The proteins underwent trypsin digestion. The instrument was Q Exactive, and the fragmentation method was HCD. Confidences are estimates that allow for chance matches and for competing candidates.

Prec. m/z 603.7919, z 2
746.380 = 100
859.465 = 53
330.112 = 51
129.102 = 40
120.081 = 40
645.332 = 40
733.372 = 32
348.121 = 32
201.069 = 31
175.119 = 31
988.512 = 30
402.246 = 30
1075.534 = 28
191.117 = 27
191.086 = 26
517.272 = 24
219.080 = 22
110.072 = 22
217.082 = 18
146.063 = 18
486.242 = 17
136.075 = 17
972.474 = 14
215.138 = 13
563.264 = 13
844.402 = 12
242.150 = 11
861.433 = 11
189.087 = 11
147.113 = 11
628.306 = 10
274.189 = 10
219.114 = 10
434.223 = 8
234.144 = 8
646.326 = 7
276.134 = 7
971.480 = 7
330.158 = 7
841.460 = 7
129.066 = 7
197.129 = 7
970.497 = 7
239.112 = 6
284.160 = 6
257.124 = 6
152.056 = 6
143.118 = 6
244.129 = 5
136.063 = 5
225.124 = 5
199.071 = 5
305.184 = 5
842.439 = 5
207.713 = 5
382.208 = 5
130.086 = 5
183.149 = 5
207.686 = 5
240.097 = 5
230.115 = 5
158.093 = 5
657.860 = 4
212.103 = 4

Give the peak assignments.
m/z 175.119: y(1)
m/z 274.189: y(2)
m/z 402.246: y(3)
m/z 517.272: y(4)
m/z 645.332: y(5)
m/z 746.380: y(6)
m/z 859.465: y(7)
m/z 988.512: y(8)
m/z 1075.534: y(9)
m/z 219.080: b(2)
m/z 348.121: b(3)
m/z 158.093: y(1)-17
m/z 628.306: y(5)-17
m/z 841.460: y(7)-18
m/z 842.439: y(7)-17
m/z 970.497: y(8)-18
m/z 971.480: y(8)-17
m/z 486.242: y(8)-17^2
m/z 201.069: b(2)-18
m/z 330.112: b(3)-18
m/z 191.086: a(2)
m/z 189.087: internal-SE-28
m/z 197.129: internal-LT-18
m/z 199.071: internal-SE-18
m/z 212.103: internal-TQ-18
m/z 215.138: internal-LT
m/z 217.082: internal-SE
m/z 230.115: internal-TQ

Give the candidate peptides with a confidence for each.
MSELTQDQVR 99%

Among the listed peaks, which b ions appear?
b2 and b3.